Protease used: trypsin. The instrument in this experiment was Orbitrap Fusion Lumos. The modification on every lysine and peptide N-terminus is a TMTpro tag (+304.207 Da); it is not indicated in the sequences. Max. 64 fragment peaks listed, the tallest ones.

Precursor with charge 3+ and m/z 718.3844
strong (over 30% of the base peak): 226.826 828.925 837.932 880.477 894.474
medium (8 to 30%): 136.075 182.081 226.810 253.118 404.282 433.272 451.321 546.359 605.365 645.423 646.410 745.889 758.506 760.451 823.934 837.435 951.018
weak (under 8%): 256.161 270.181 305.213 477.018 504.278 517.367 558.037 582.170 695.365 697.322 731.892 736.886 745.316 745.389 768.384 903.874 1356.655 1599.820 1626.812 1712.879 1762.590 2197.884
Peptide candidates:
#1 VLENAEGDRTTPSIIAY	99%
Modifications: only the fixed ones; Calculated monoisotopic mass: 2152.1337 Da; Precursor error: -1.1 ppm; Share of listed intensity explained: 47%; Backbone bonds with an ion: 10 of 16; Measured neutral mass: 2152.131 Da; Peptide ends: one end was not made by the enzyme; Residues the ladder does not order: A5-T10, P12-S13
Ions assigned: b13++ = 837.93 | b14++ = 894.47 | b13-H2O++ = 828.93 | b11++ = 745.89 | y1 = 182.08 | b3 = 646.41 | b15++ = 951.02 | y2 = 253.12 | b1 = 404.28 | Y immonium = 136.08 | b4 = 760.45 | b2 = 517.37 | cleaved tag = 305.21 | b10++ = 695.37 | b11-H2O++ = 736.89